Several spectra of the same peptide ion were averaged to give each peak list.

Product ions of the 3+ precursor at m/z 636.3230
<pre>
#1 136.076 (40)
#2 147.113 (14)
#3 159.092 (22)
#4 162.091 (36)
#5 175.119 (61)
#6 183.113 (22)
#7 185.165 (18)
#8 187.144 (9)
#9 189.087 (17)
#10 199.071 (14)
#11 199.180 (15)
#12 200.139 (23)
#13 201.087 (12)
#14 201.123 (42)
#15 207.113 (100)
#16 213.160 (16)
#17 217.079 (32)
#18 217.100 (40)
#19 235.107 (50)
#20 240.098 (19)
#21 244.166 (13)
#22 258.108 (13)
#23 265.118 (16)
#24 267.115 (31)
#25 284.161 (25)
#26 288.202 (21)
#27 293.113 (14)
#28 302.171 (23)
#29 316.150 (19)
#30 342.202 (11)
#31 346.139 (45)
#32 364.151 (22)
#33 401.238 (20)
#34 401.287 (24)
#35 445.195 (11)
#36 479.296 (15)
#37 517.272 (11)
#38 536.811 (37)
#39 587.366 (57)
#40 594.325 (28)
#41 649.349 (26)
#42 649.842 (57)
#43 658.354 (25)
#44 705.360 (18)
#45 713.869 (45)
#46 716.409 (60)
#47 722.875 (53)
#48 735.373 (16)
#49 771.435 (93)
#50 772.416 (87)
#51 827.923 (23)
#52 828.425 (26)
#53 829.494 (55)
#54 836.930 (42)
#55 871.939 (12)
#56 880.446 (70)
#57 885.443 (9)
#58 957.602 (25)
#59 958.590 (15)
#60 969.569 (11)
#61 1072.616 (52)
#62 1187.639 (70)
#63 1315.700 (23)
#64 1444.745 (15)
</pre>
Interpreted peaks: 175.119 -> y1, 288.202 -> y2, 401.287 -> y3, 587.366 -> y4, 716.409 -> y5, 829.494 -> y6, 479.296 -> y7++, 1072.616 -> y8, 536.811 -> y8++, 1187.639 -> y9, 594.325 -> y9++, 1315.700 -> y10, 658.354 -> y10++, 1444.745 -> y11, 722.875 -> y11++, 772.416 -> y12++, 836.930 -> y13++, 880.446 -> y14++, 235.107 -> b2, 364.151 -> b3, 649.349 -> y10-H2O++, 649.842 -> y10-NH3++, 713.869 -> y11-H2O++, 827.923 -> y13-H2O++, 828.425 -> y13-NH3++, 871.939 -> y14-NH3++, 217.100 -> b2-H2O, 346.139 -> b3-H2O, 207.113 -> a2, 189.087 -> internal-SE-CO, 199.071 -> internal-SE-H2O, 217.079 -> internal-SE, 240.098 -> internal-EQ-H2O, 258.108 -> internal-EQ, 316.150 -> internal-SEV, 445.195 -> internal-SEVE, 159.092 -> immonium W
Putative peptide: FSEVEQN[Deamidated]DKLEWLIR
Confidence: 99%
Chemical formula: C86H131N21O28
Calculated monoisotopic mass: 1905.9472 Da
Matched intensity: 70%
Protein match: Formate dehydrogenase-O iron-sulfur subunit (fdoH, P0AAJ5)
Position in protein: 82-96
Taxon: Escherichia coli
Order not fixed by the main ion series: none

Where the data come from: The specimen is from Escherichia coli. Acquired with HCD fragmentation.